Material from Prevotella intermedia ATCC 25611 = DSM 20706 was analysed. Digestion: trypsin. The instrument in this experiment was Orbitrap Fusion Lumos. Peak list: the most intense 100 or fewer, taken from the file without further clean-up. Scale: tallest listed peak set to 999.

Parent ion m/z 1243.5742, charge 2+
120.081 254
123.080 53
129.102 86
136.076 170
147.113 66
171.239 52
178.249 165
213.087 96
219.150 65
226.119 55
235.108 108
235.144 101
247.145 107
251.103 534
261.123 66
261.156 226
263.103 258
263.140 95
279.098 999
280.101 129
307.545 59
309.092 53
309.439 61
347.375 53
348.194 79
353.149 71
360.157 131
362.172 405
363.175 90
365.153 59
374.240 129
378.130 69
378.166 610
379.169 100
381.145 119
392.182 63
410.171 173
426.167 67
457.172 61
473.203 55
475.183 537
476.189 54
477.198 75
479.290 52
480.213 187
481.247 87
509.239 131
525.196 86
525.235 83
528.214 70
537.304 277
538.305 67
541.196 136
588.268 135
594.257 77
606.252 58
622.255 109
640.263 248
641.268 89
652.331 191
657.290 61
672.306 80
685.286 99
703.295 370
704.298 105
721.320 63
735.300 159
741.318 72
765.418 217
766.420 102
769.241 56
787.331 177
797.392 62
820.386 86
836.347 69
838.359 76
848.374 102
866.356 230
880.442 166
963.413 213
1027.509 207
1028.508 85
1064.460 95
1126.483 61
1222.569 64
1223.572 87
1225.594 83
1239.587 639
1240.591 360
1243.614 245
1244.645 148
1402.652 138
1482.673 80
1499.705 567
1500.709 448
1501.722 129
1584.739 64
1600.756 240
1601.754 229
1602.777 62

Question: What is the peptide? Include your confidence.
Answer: DYVFDFVTPYPDFDIDYLNK
Reliability: near certain
Not ruled out: none

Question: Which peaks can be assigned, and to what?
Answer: imm(F) 120.081 | y1-H2O 129.102 | imm(Y) 136.076 | y1 147.113 | int(PD) 213.087 | int(VF-CO) 219.150 | int(FD-CO) 235.108 | int(YV-CO) 235.144 | int(VF) 247.145 | a2 251.103 | int(PY) 261.123 | y2 261.156 | int(FD) 263.103 | int(YV) 263.140 | b2 279.098 | b2 13C 280.101 | int(FVT) 348.194 | b3-H2O 360.157 | int(VFD) 362.172 | int(VFD) 13C 363.175 | y3 374.240 | int(DFD) 378.130 | b3 378.166 | b3 13C 379.169 | int(IDY) 392.182 | int(FDF) 410.171 | int(PYPD) 473.203 | int(PDFD) 475.183 | int(PDFD) 13C 476.189 | int(VFDF) 509.239 | b4 525.235 | y4 537.304 | y4 13C 538.305 | int(PDFDI) 588.268 | b5-H2O 622.255 | b5 640.263 | b5 13C 641.268 | y5 652.331 | int(PDFDID) 703.295 | int(PDFDID) 13C 704.298 | int(PYPDFD) 735.300 | y6 765.418 | y6 13C 766.420 | b6 787.331 | y7 880.442 | y8 1027.509 | y8 13C 1028.508 | y10-NH3 1222.569 | y10-NH3 13C 1223.572 | y10 1239.587 | y10 13C 1240.591 | y11 1402.652 | y12-NH3 1482.673 | y12 1499.705 | y12 13C 1500.709 | y12 13C2 1501.722 | y13 1600.756 | y13 13C 1601.754

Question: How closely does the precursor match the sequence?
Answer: Calculated m/z 1243.5756 implies an error of -1.1 ppm.

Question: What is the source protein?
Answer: Alpha-glucosidase (CTM62_07370, A0A2D3L7L8), residues 401 to 420; number of other genes with the same peptide: 12.

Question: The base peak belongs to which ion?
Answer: The peak at m/z 279.098 is the ion b2, which here means the first 2 residues (DY), charge 1+.

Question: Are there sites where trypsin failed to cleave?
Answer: No missed sites.